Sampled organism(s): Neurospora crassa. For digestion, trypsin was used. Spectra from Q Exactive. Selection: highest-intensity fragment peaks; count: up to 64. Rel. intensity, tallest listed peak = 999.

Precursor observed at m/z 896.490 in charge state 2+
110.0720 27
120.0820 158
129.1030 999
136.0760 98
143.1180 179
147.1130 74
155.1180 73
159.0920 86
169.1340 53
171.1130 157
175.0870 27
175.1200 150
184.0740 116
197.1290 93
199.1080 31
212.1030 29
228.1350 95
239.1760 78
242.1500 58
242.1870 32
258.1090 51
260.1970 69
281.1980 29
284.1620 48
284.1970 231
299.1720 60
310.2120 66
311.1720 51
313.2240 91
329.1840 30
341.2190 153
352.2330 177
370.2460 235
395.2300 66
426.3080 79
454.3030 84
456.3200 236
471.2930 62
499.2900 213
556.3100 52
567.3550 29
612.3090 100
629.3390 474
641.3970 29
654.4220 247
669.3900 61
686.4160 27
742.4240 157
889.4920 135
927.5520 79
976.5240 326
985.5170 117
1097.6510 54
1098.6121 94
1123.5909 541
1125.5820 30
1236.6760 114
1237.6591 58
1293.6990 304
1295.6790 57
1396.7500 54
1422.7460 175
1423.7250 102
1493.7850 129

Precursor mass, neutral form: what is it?
By the relation M = (m/z − 1.00728) × 2, M is 1790.965 Da.

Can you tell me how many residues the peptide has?
Length: 17 residues.

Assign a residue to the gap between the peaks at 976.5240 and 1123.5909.
A residue mass of 147.0684, that of phenylalanine (F), matches the observed gap of 147.0669.

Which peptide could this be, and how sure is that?
GLKAEGIFSFLPATNAR
Match probability: 0.99

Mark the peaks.
120.0820 immonium F; 143.1180 a2; 171.1130 b2; 175.1200 y1; 242.1870 LK internal; 258.1090 AEG internal; 281.1980 b3-H2O; 311.1720 KAE-H2O internal; 313.2240 LKA internal; 329.1840 KAE internal; 352.2330 b4-H2O; 370.2460 b4; 471.2930 a5; 499.2900 b5; 556.3100 b6; 612.3090 y6-NH3; 629.3390 y6; 641.3970 a7; 669.3900 b7; 742.4240 y7; 889.4920 y8; 976.5240 y9; 1123.5909 y10; 1236.6760 y11; 1293.6990 y12; 1422.7460 y13; 1493.7850 y14